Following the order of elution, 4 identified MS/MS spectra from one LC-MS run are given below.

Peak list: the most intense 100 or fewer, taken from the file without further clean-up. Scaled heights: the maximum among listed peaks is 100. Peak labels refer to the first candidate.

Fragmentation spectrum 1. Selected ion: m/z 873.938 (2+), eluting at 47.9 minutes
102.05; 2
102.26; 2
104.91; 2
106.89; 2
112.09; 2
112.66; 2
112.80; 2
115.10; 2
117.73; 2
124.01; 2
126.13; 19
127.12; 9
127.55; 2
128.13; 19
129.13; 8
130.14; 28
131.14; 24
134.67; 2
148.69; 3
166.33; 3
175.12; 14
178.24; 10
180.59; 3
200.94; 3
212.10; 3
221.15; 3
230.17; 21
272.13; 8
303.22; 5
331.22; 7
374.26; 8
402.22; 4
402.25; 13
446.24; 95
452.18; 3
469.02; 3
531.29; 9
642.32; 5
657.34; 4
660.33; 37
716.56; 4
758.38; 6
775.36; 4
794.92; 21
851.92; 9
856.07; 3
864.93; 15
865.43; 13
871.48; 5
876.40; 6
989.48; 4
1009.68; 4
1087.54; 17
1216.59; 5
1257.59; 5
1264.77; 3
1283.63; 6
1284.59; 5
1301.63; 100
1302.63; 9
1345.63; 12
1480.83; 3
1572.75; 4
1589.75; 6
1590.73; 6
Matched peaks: y1+ +R (175.12), y3+ +IN (402.25), y4+ +E (531.29), y5+ +E (660.33), y6+ +D (775.36), y7+ +T (876.40), y8+ +L (989.48), y11+ +PNT (1301.63), b1+ +(+229.16)-T (331.22), b2+ +D (446.24), b4+ +PN (657.34), b5+ +T (758.38), b8+ +LTD (1087.54), b9+ +E (1216.59), b10+ +E (1345.63), b12+ +IN (1572.75), y2-NH3+ (272.13), y5-H2O+ (642.32), y11-H2O+ (1283.63), y11-NH3+ (1284.59), a1+ (303.22), precursor-H2O++ (864.93), precursor-NH3++ (865.43), int(PN) (212.10), imm. E (102.05), imm. R-NH3 (112.09), whole tag (230.17), reporter ion (126.13), reporter ion (127.12), reporter ion (128.13), reporter ion (129.13), reporter ion (130.14), reporter ion (131.14), y11+ iso1 (1302.63)
Peptide candidates:
* (+229.16)-TDPNTLTDEEINR (confidence 99%)

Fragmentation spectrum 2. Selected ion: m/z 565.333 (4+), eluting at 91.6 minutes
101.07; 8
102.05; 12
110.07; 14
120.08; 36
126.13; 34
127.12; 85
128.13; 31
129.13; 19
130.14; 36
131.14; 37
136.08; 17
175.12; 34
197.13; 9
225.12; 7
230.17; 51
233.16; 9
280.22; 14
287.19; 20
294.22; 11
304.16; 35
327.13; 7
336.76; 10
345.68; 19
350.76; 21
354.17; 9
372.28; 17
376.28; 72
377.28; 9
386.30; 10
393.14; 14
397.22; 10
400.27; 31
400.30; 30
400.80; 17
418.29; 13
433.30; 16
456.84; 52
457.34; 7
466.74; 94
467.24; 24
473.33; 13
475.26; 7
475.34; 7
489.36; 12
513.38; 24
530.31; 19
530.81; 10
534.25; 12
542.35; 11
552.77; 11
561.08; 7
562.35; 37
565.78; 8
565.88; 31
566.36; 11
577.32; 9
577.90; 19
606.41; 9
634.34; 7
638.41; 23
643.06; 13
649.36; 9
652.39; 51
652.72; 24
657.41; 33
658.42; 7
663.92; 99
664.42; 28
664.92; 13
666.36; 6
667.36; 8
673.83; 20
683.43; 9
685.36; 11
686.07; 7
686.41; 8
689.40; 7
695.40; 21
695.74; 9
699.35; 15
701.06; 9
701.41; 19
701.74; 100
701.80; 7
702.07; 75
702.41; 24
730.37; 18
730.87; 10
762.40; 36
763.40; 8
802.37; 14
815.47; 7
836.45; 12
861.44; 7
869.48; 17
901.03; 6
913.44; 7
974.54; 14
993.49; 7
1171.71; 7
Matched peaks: y1+ +R (175.12), y2+ +E (304.16), y4+ +TE (534.25), y5++ +R (345.68), y7++ +LE (466.74), y9++ +GD (552.77), y11++ +IE (673.83), y12++ +I (730.37), y14++ +LV (836.45), b1++ +(+229.16)-K(+229.16) (294.22), b2++ +L (350.76), b3++ +V (400.30), b4++ +I (456.84), b5++ +I (513.38), b6++ +E (577.90), b7++ +G (606.41), b8++ +D (663.92), b13+++ (652.39), b14+++ +E (695.40), y6-NH3+ (802.37), precursor-NH3++++ (561.08), imm. E (102.05), whole tag (230.17), reporter ion (126.13), reporter ion (127.12), reporter ion (128.13), reporter ion (129.13), reporter ion (130.14), reporter ion (131.14), b3++ iso1 (400.80), b4++ iso1 (457.34), y7++ iso1 (467.24), b13+++ iso1 (652.72), b8++ iso1 (664.42), b8++ iso2 (664.92), b14+++ iso1 (695.74), y12++ iso1 (730.87)
Peptide candidates:
* (+229.16)-K(+229.16)LVIIEGDLERTEER (confidence 99%)

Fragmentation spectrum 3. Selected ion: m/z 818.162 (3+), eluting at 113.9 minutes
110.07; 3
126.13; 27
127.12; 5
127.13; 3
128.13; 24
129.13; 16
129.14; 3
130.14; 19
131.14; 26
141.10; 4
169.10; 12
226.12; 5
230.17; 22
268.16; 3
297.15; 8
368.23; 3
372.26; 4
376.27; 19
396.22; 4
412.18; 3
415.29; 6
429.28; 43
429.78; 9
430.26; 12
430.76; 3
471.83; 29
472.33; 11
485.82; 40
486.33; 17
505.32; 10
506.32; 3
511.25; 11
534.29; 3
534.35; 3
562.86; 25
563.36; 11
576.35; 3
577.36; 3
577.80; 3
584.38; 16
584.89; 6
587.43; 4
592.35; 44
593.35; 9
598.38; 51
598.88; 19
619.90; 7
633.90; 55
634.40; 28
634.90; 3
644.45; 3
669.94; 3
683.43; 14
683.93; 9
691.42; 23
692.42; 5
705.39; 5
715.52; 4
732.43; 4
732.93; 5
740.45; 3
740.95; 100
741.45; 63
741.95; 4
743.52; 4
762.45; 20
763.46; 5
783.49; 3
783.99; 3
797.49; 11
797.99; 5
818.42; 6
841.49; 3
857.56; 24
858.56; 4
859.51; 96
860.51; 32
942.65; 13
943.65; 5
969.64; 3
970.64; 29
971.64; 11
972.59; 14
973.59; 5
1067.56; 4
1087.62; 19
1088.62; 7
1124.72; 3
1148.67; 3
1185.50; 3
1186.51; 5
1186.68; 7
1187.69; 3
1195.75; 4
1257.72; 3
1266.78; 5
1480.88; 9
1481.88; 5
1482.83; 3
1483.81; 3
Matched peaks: y1+ +K(+229.16) (376.27), y2+ +E (505.32), y3+ +S (592.35), y4+ +V (691.42), y5+ +A (762.45), y6+ +P (859.51), y6++ (430.26), y7+ +L (972.59), y8+ +D (1087.62), y9+ +V (1186.68), y10+ +A (1257.72), y13+ +PGA (1482.83), b1+ +(+229.16)-K(+229.16) (587.43), b2+ +G (644.45), b3+ +V (743.52), b3++ (372.26), b4+ +N (857.56), b4++ (429.28), b5+ +L (970.64), b5++ (485.82), b6++ +P (534.35), b7+ +G (1124.72), b7++ (562.86), b8+ +A (1195.75), b8++ (598.38), b9+ +A (1266.78), b9++ (633.90), b10++ +V (683.43), b11+ +D (1480.88), b11++ (740.95), b12++ +L (797.49), y6-H2O+ (841.49), b11-NH3++ (732.43), a3+ (715.52), a5+ (942.65), int(PA-CO) (141.10), int(PA) (169.10), int(PGA) (226.12), int(LPG) (268.16), int(PGAA) (297.15), int(PGAAV) (396.22), int(PGAAVD) (511.25), whole tag (230.17), reporter ion (126.13), reporter ion (127.12), reporter ion (127.13), reporter ion (128.13), reporter ion (129.13), reporter ion (129.14), reporter ion (130.14), reporter ion (131.14), b4++ iso1 (429.78), y6++ iso1 (430.76), b5++ iso1 (486.33), y2+ iso1 (506.32), b7++ iso1 (563.36), y3+ iso1 (593.35), b8++ iso1 (598.88), b9++ iso1 (634.40), b9++ iso2 (634.90), b10++ iso1 (683.93), y4+ iso1 (692.42), b11-NH3++ iso1 (732.93), b11++ iso1 (741.45), b11++ iso2 (741.95), y5+ iso1 (763.46), b12++ iso1 (797.99), b4+ iso1 (858.56), y6+ iso1 (860.51), a5+ iso1 (943.65), b5+ iso1 (971.64), y7+ iso1 (973.59), y8+ iso1 (1088.62), y9+ iso1 (1187.69), b11+ iso1 (1481.88)
Peptide candidates:
* (+229.16)-K(+229.16)GVNLPGAAVDLPAVSEK(+229.16) (confidence 99%)

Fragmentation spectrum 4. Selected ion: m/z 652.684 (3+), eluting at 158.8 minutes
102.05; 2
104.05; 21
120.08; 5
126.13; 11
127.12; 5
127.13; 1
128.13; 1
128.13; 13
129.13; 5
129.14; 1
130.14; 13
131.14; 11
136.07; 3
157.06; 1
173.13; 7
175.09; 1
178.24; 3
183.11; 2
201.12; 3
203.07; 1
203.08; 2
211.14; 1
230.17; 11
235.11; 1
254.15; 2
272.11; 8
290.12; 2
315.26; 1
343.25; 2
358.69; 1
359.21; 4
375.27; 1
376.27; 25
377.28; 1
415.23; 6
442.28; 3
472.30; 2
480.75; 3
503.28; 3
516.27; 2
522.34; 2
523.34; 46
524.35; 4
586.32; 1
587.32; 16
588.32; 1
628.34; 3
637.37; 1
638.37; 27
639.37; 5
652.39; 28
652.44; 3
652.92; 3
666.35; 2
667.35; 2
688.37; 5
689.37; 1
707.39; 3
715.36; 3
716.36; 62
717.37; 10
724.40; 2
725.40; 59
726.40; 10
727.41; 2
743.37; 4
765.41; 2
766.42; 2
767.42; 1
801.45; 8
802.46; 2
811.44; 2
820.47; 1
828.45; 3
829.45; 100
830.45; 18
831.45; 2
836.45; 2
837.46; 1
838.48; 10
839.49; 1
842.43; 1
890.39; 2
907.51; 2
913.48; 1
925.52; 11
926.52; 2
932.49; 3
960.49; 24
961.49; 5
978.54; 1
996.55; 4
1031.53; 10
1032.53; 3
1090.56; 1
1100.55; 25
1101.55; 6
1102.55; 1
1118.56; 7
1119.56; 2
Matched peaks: y1+ +K(+229.16) (376.27), y2+ +F (523.34), y3+ +D (638.37), y4+ +S (725.40), y5+ +L (838.48), y6+ +S (925.52), y7+ +A (996.55), b1+ +(+229.16)-E (359.21), b2+ +L (472.30), b3+ +D (587.32), b4+ +E (716.36), b5+ +L (829.45), b6+ +M (960.49), b7+ +A (1031.53), b8+ +S (1118.56), y4-H2O+ (707.39), y5-H2O+ (820.47), y6-H2O+ (907.51), y7-H2O+ (978.54), b5-H2O+ (811.44), b8-H2O+ (1100.55), a4+ (688.37), a5+ (801.45), a6+ (932.49), a8+ (1090.56), int(SL-CO) (173.13), int(MA-CO) (175.09), int(SL-H2O) (183.11), int(SL) (201.12), int(SD) (203.07), int(MA) (203.08), int(MAS-H2O) (272.11), int(MAS) (290.12), imm. E (102.05), imm. M (104.05), imm. F (120.08), whole tag (230.17), reporter ion (126.13), reporter ion (127.12), reporter ion (127.13), reporter ion (128.13), reporter ion (128.13), reporter ion (129.13), reporter ion (129.14), reporter ion (130.14), reporter ion (131.14), y1+ iso1 (377.28), y2+ iso1 (524.35), b3+ iso1 (588.32), y3+ iso1 (639.37), a4+ iso1 (689.37), b4+ iso1 (717.37), y4+ iso1 (726.40), y4+ iso2 (727.41), a5+ iso1 (802.46), b5+ iso1 (830.45), b5+ iso2 (831.45), y5+ iso1 (839.49), y6+ iso1 (926.52), b6+ iso1 (961.49), b7+ iso1 (1032.53), b8-H2O+ iso1 (1101.55), b8-H2O+ iso2 (1102.55), b8+ iso1 (1119.56)
Peptide candidates:
* (+229.16)-ELDELMASLSDFK(+229.16) (confidence 99%)

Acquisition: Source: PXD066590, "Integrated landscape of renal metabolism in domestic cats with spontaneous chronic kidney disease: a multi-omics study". Origin (species): Felis catus. Sample details: material: kidney cortex. The digesting enzyme was trypsin. Mass spectrometer: Orbitrap Fusion Lumos.